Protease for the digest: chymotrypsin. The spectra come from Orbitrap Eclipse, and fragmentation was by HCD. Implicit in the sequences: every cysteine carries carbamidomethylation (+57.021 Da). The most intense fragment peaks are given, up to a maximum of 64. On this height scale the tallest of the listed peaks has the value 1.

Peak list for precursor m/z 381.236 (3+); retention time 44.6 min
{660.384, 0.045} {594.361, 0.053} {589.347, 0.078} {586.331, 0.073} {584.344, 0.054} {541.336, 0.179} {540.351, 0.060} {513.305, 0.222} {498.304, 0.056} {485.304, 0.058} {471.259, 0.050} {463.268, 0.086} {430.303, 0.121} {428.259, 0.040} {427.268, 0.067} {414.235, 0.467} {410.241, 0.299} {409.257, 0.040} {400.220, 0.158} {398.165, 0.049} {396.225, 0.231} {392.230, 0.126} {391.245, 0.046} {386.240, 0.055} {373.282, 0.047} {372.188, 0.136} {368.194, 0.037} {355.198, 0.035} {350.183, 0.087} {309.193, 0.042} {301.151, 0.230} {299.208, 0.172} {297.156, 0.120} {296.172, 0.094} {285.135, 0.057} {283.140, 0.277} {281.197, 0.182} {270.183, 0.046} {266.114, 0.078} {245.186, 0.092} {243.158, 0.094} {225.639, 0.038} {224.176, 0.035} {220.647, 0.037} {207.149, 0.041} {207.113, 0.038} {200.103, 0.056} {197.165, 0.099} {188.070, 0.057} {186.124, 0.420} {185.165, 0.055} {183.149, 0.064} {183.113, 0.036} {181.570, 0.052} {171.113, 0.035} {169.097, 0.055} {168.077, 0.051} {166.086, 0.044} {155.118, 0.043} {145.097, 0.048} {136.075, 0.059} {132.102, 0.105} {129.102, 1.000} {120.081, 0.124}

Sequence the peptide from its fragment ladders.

The precursor, m/z 381.236 with charge state 3+, has neutral mass 1140.686 Da.

y series, C-terminal residue first, counted from water plus a proton (19.018):
y1 132.102: +113.084 = L/I
y2 245.186: +113.084 = L/I
y3 373.282: +128.096 = K
y4 430.303: +57.021 = G
From the last y ion to the whole peptide (MH+): 711.39 = residues not identified by this step

Stepping through the b ions from the N-terminus, beginning from a proton (1.007):
b ion 301.151: +300.144 = residues not identified by this step
b ion 414.235: +113.084 = L/I
b ion 513.305: +99.070 = V
b ion 584.344: +71.039 = A

Joining the ladders at b 584.344 and y 430.303: 128.05 = Q

Partial sequence: [300.144]LVAQGKLL. I and L are not distinguished.

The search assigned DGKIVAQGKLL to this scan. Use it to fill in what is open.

- DGK: calculated 300.143, observed 300.144
The whole peptide comes to 1140.687 Da, against 1140.686 measured.

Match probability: 0.99
Marked peaks: [(414.235, "b4"), (283.140, "b3-H2O"), (396.225, "b4-H2O"), (301.151, "b3"), (513.305, "b5"), (541.336, "y5-NH3"), (299.208, "int. GKI"), (430.303, "y4"), (132.102, "y1"), (245.186, "y2"), (427.268, "int. QGKL"), (386.240, "a4"), (584.344, "b6"), (373.282, "y3")]